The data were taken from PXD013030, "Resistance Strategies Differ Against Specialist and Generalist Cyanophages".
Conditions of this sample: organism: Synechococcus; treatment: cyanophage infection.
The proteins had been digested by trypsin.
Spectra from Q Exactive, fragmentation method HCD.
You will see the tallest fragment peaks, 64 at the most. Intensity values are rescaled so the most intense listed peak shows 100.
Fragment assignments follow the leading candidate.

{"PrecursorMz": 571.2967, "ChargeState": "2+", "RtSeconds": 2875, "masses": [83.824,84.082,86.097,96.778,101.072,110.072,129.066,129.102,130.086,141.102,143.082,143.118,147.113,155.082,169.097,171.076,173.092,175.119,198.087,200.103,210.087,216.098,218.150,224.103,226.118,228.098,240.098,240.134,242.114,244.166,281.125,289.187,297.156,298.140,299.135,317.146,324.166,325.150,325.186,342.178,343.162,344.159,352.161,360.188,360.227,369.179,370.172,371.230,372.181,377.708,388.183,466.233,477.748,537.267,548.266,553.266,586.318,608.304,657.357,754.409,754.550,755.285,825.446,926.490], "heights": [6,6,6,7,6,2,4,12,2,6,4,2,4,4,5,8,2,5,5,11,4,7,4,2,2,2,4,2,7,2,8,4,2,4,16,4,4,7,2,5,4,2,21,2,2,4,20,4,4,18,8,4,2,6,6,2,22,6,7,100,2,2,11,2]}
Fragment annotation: y1 +K at 147.113, y2 +A at 218.150, y3 +A at 289.187, y4 +A at 360.227, y6 +PE at 586.318, y7 +A at 657.357, y8 +P at 754.409, y8²⁺ at 377.708, y9 +A at 825.446, y10 +T at 926.490, b2 +AG at 129.066, b3 +S at 216.098, b4 +T at 317.146, b5 +A at 388.183, y1-H2O at 129.102, y1-NH3 at 130.086, b3-H2O at 198.087, b4-H2O at 299.135, b5-H2O at 370.172, a2 at 101.072, a5 at 360.188, internal-AP-CO at 141.102, internal-AA at 143.082, internal-TA-H2O at 155.082, internal-AP at 169.097, internal-TA at 173.092, internal-APA at 240.134, internal-APE at 298.140, internal-EAAA at 343.162, internal-APEA at 369.179, internal-PAPEA at 466.233, internal-PAPEAA at 537.267, K-NH3 immonium at 84.082
Candidate: AGSTAPAPEAAAK
Estimated confidence: 0.99
PTMs: none | Theoretical neutral mass: 1140.5775 Da | Error: +1.2 ppm | Matched intensity: 68% | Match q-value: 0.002 | Peptide ends: one end was not made by the enzyme